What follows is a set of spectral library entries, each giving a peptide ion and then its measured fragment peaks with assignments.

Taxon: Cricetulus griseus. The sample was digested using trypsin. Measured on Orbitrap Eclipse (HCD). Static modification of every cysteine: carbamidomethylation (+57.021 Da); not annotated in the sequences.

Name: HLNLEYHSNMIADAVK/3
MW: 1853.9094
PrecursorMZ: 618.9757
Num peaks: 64
171.148 28
175.118 23
186.123 89
214.118 55
219.149 54
223.156 56 a2
228.134 22
239.113 87
247.143 16
251.150 63 b2
285.133 24
313.185 28
317.217 25 y3
328.206 18
352.196 27
356.167 17
361.185 31
398.189 23
415.215 16 y4-NH3
454.222 17 b7^2
490.252 49
497.738 23 b8^2
503.283 17 y5
543.272 20 y10^2
554.762 37 b9^2
569.333 40
601.310 24
607.309 33 b5
613.317 38
613.635 28
614.333 17
663.336 20
676.824 18 b11^2
677.403 41
678.401 56
749.388 25
758.471 23
769.854 77 b13^2
770.365 82
771.384 26
776.455 24
777.446 29
778.402 30
802.888 19 y14^2
803.385 31 y14^2 iso1
805.873 15
825.366 26
861.445 21 y8
880.457 19
881.479 15
882.444 30
887.513 59
909.449 20
910.433 24
948.487 43 y9
952.517 31
979.505 44
980.493 17
990.583 65
995.452 19
1000.599 100
1022.519 19
1023.513 34
1039.503 18
Probability correct: 0.99

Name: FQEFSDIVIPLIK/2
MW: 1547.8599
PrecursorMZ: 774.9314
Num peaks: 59
153.528 4
159.092 5
165.102 42
174.696 3
183.149 4 int IP-CO
190.830 2
199.181 5
211.144 13 int IP
231.114 3
241.079 4
242.150 6
242.186 3 y2-H2O
248.140 3 a2
249.122 3
258.110 8 int QE
259.108 19 b2-NH3
260.197 11 y2
276.134 59 b2
310.215 3 int VIP
324.227 10 int IPL
371.155 6
388.150 7 b3-NH3
389.162 9
405.176 27 b3
415.216 7 int SDIV
416.225 13
460.205 20
461.183 3
470.333 100 y4
479.176 4 int EFSD
562.291 4
572.194 3
573.285 6
583.420 17 y5
590.206 3
592.266 4
673.331 4
675.368 3
682.486 17 y6
691.329 11
692.396 5 y12-H2O^2
703.299 3
750.818 3
763.815 3
795.574 8 y7
802.369 4
804.411 3
812.456 26
847.444 3
906.403 3
910.594 12 y8
959.523 15
997.631 26 y9
1072.612 4
1084.668 3
1144.686 24 y10
1273.737 33 y11
1274.725 18
1384.770 6
Probability correct: 0.99